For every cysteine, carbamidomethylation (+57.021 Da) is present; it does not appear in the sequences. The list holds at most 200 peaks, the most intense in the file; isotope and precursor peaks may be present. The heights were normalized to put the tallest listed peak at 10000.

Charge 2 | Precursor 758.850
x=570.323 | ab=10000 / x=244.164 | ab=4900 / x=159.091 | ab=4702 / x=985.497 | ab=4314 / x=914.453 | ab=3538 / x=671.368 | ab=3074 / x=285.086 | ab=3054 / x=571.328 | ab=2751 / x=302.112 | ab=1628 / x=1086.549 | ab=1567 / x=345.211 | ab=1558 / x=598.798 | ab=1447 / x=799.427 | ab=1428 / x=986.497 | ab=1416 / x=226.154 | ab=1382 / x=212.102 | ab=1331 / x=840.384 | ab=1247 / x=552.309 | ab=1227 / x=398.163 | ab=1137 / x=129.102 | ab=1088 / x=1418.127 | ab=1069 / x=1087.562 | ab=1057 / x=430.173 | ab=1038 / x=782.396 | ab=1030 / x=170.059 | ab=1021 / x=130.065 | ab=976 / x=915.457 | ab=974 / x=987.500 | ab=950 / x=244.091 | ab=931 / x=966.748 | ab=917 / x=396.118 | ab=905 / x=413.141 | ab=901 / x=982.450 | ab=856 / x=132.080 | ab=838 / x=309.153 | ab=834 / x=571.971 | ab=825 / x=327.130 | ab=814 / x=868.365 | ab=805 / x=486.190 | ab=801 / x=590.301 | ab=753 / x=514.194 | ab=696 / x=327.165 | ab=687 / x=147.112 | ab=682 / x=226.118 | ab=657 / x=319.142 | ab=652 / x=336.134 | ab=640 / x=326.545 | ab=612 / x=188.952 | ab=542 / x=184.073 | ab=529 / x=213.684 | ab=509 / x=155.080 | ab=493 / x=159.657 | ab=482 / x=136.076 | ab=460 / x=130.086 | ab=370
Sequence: WDQTADQTPGATPK picked at isotope +1
Reliability: 85%
Next best: something unlisted - 15%
Modifications: none
Intensity explained: 72%
Backbone bonds with an ion: 10 of 13
Measured neutral mass: 1515.685 Da (M+1 peak)
Order taken from the database: W1-D2, P9-A11
Peak assignments:
129.102  y1-H2O
130.086  y1-NH3
147.112  y1
155.080  internal PG
159.091  Imm-W
226.118  internal PGA
226.154  y2-H2O
244.091  internal DQ
244.164  y2
302.112  b2
309.153  internal QTP-H2O
327.165  internal QTP
345.211  y3
413.141  b3-NH3
430.173  b3
514.194  b4-NH3
552.309  y6-H2O
570.323  y6
571.328  y6+i
598.798  y12-H2O²⁺
671.368  y7
782.396  y8-NH3
799.427  y8
914.453  y9
915.457  y9+i
985.497  y10
986.497  y10+i
987.500  y10+2i
1086.549  y11
1087.562  y11+i

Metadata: Sample origin: Homo sapiens. Digestion of the proteins employed trypsin. The fragments were produced by HCD.